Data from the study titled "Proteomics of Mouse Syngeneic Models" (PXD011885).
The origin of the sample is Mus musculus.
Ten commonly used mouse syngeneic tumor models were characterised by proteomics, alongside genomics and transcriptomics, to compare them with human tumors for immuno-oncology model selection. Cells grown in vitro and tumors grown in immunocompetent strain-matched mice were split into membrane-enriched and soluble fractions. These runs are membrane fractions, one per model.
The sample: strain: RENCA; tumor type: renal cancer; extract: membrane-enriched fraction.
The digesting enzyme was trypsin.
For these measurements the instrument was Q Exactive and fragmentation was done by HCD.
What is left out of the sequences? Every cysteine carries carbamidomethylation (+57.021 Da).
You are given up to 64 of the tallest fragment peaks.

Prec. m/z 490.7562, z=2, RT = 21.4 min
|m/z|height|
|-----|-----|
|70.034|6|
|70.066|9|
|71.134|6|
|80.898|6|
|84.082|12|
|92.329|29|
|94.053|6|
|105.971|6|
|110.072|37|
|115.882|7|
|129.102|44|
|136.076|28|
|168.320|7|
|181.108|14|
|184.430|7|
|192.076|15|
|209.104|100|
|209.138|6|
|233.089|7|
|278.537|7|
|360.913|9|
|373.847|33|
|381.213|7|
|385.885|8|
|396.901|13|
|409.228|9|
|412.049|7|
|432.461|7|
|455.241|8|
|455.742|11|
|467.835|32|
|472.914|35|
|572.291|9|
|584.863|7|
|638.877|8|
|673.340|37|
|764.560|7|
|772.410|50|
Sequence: AHVTYHPR (90%)
PTMs: none | Formula: C44H65N15O11 | Precursor mass error: -1.0 ppm | Matched intensity: 46% | Backbone bonds with an ion: 4 of 7
Interpreted peaks:
209.104  b(2)
772.410  y(6)
673.340  y(5)
110.072  Imm-H
136.076  Imm-Y
181.108  a(2)
572.291  b(5)
70.066  Imm-P
409.228  y(3)
455.241  y(7)^2